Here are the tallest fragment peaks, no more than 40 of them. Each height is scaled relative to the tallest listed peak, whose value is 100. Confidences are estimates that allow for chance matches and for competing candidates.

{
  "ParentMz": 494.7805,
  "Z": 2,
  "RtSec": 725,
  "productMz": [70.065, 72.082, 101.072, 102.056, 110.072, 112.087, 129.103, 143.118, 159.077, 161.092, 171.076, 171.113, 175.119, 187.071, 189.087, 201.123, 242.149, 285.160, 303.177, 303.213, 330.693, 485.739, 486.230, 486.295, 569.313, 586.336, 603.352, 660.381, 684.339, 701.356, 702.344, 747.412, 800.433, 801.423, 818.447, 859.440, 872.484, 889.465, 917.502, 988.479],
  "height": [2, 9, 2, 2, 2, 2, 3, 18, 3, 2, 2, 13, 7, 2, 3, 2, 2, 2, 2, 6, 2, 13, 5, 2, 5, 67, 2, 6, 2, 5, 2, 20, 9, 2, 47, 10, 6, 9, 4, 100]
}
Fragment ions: y1 = 175.119, y3 = 303.177, y6 = 603.352, y7 = 660.381, y7++ = 330.693, y8 = 747.412, y9 = 818.447, y10 = 917.502, b2 = 171.113, b3 = 242.149, y6-NH3 = 586.336, y9-H2O = 800.433, y9-NH3 = 801.423, a2 = 143.118, int. AS = 159.077, immonium V = 72.082, immonium R-NH3 = 112.087
Putative peptide: AVASGTAKGAR
Certainty: 99%
Not ruled out: none close
Elemental formula: C40H73N15O14; Calculated mass: 987.5461 Da; Precursor mass error: +0.3 ppm; Cleavages seen: 7 of 10; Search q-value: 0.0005; Taxon: Homo sapiens; Precursor neutral mass: 987.546 Da

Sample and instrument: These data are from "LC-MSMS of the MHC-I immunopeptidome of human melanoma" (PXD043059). The sample analysed here came from Homo sapiens. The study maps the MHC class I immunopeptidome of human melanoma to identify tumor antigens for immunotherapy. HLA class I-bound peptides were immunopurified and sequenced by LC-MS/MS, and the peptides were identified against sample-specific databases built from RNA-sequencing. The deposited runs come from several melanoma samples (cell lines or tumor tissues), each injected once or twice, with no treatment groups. The sample: extract: MHC class I immunoprecipitated peptides. Data were acquired on peptides that had not been treated with a protease. The data come from orbitrap.